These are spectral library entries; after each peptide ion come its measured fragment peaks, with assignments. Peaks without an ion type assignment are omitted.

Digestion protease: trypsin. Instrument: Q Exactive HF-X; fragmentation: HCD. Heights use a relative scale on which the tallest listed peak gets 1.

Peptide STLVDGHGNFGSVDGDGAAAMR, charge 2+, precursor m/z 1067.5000
110.07 (0.085) Imm-H
175.12 (0.250) y1
189.09 (0.054) b2
195.09 (0.082) internal-GH
284.16 (0.393) b3-H2O
302.17 (0.234) b3
306.16 (0.105) y2
328.19 (0.043) internal-LVD
373.25 (0.048) a4
377.20 (0.152) y3
401.25 (0.077) b4
448.24 (0.112) y4
519.28 (0.041) y5
555.28 (0.041) b6-H2O
576.30 (1.000) y6
682.36 (0.327) a7
691.33 (0.045) y7
692.34 (0.092) b7-H2O
710.36 (0.405) b7
748.35 (0.881) y8
767.38 (0.177) b8
772.84 (0.049) y16-NH3^2+
781.35 (0.362) y16^2+
801.35 (0.059) y17-NH3^2+
809.87 (0.629) y17^2+
863.38 (0.276) y9
867.38 (0.328) y18^2+
881.42 (0.232) b9
908.41 (0.054) y19-NH3^2+
916.91 (0.246) y19^2+
962.45 (0.085) y10
973.46 (0.223) y20^2+
1000.50 (0.069) a10
1028.49 (0.237) b10
1049.48 (0.260) y11
1058.49 (0.815) precursor-H2O^2+
1085.51 (0.084) b11
1106.50 (0.471) y12
1253.58 (0.277) y13
1271.62 (0.065) b13
1367.62 (0.205) y14
1386.65 (0.324) b14
1424.64 (0.679) y15
1558.69 (0.250) b16
1561.71 (0.083) y16
1618.72 (0.139) y17
1733.75 (0.162) y18
Posterior probability: 0.99

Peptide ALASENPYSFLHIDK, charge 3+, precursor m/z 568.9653
102.06 (0.079) Imm-E
110.07 (0.127) Imm-H
120.08 (0.223) Imm-F
129.10 (0.260) y1-H2O
130.09 (0.099) y1-NH3
136.08 (0.161) Imm-Y
147.11 (0.185) y1
157.14 (1.000) a2
185.13 (0.459) b2
262.14 (0.099) y2
331.13 (0.082) internal-SEN
375.23 (0.067) y3
512.29 (0.178) y4
560.30 (0.227) y9^2+
625.38 (0.064) y5
772.44 (0.086) y6
859.48 (0.237) y7
1022.54 (0.084) y8
1119.60 (0.318) y9
Posterior probability: 0.99

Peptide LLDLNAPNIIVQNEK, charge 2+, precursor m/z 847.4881
129.10 (0.044) y1-H2O
147.11 (0.093) y1
199.18 (0.298) a2
201.13 (0.061) internal-LD-CO
212.11 (0.045) internal-PN
227.18 (0.206) b2
228.14 (0.161) internal-LN
229.12 (0.070) internal-LD
299.18 (0.100) internal-LNA
325.19 (0.079) internal-PNI
341.22 (0.199) internal-NII
342.21 (0.634) b3
343.17 (0.167) internal-DLN
390.20 (0.113) y3
414.20 (0.146) internal-DLNA
427.30 (0.078) a4
438.28 (0.057) internal-PNII
454.31 (0.042) internal-IIVQ
455.29 (0.048) b4
456.25 (0.069) internal-LDLN
500.25 (0.057) y4-H2O
501.24 (0.077) y4-NH3
518.26 (0.189) y4
527.80 (0.075) y9^2+
537.35 (0.041) internal-PNIIV
552.31 (0.091) b5-NH3
569.33 (0.048) b5
617.33 (0.297) y5
623.35 (0.075) b6-NH3
640.38 (0.168) b6
730.42 (0.195) y6
843.50 (0.049) y7
957.55 (0.044) y8
1037.57 (0.058) y9-NH3
1054.60 (1.000) y9
1125.64 (0.279) y10
1239.69 (0.254) y11
1352.77 (0.054) y12
1467.80 (0.090) y13
Posterior probability: 0.99